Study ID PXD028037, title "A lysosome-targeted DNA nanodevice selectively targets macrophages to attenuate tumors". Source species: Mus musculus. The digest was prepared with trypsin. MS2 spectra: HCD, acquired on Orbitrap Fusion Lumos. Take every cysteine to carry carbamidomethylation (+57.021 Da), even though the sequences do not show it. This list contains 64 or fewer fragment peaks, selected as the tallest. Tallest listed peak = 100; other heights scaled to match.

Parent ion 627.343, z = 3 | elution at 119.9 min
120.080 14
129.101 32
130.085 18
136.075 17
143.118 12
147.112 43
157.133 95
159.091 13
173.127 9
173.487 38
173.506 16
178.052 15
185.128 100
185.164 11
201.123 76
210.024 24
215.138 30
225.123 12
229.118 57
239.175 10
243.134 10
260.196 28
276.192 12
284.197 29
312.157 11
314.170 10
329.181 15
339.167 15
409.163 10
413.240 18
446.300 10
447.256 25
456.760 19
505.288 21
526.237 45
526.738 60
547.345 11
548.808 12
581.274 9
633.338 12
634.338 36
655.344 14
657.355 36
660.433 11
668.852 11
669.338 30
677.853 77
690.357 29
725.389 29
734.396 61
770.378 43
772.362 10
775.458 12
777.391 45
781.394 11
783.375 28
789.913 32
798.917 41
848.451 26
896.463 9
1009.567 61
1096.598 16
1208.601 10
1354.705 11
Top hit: ALVELSGNSPHDITSVLK
Assignment confidence: high, 99%
Lower-ranked matches: none close
Chemical formula: C82H138N22O28
Matched intensity: 63%
Bonds covered: 14 of 17
Protein match: GEM-interacting protein (Gmip, Q6PGG2)
Taxon: Mus musculus
Fragment annotation: 129.10: y1-18, 130.09: y1-17, 147.11: y1, 157.13: a2, 173.13: internal LS-28, 185.13: b2, 201.12: internal LS, 215.14: y4-17(2+), 225.12: internal EL-18, 229.12: internal VE, 243.13: internal EL, 260.20: y2, 284.20: b3, 413.24: b4, 446.30: y4, 456.76: y8(2+), 505.29: y9(2+), 547.35: y5, 548.81: y10(2+), 634.34: y12(2+), 660.43: y6, 668.85: y13-18(2+), 669.34: y13-17(2+), 677.85: y13(2+), 725.39: y14-18(2+), 734.40: y14(2+), 775.46: y7, 789.91: y15-18(2+), 798.92: y15(2+), 848.45: y16(2+), 1009.57: y9, 1096.60: y10, 1354.71: y13